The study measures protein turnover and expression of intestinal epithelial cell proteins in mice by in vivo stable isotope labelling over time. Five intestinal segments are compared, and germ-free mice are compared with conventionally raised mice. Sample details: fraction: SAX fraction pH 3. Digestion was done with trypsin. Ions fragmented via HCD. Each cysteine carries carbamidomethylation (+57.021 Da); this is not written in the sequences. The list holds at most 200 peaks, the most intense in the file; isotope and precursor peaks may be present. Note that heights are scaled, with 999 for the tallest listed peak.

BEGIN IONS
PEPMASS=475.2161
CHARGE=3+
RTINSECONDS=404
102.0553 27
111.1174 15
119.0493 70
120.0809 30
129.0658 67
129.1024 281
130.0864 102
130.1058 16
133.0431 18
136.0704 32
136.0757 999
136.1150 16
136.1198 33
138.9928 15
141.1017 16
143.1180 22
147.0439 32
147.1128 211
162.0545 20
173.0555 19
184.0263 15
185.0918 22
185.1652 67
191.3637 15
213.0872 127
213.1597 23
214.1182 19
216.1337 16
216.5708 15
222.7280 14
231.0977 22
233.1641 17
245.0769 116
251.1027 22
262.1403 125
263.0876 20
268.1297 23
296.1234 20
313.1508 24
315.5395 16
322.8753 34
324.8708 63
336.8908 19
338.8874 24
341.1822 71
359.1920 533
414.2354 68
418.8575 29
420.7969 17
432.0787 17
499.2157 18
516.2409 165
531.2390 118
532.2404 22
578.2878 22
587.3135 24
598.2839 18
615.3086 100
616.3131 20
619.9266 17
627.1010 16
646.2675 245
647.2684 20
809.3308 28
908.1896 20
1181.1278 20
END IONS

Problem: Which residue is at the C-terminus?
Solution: That is lysine (K).

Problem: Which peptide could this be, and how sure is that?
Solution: NSKGEVYDGDPDK, probability 99%

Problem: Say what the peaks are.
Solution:
y1: 147.1128
y2: 262.1403
y3: 359.1920
y5: 531.2390
y6: 646.2675
y7: 809.3308
b5: 516.2409
b6: 615.3086
y1-H2O: 129.1024
y1-NH3: 130.0864
y3-H2O: 341.1822
b3-NH3: 313.1508
b5-NH3: 499.2157
b6-NH3: 598.2839
a6: 587.3135
internal-DG: 173.0555
internal-DP-CO: 185.0918
internal-DP: 213.0872
internal-SK: 216.1337
internal-KGEV: 414.2354
immonium E: 102.0553
immonium Y: 136.0757
y1-H2O 13C: 130.1058
y5 13C: 532.2404
b6 13C: 616.3131
y6 13C: 647.2684

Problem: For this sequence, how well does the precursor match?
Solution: The error is +0.1 ppm relative to the theoretical m/z of 475.2160.

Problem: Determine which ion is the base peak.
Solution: m/z 136.0757 is assigned as immonium Y, that is, the immonium ion of tyrosine.

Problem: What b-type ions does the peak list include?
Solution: b5 and b6.

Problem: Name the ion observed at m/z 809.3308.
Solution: The peak at m/z 809.3308 belongs to y7, i.e. the last 7 residues (YDGDPDK), charge 1+.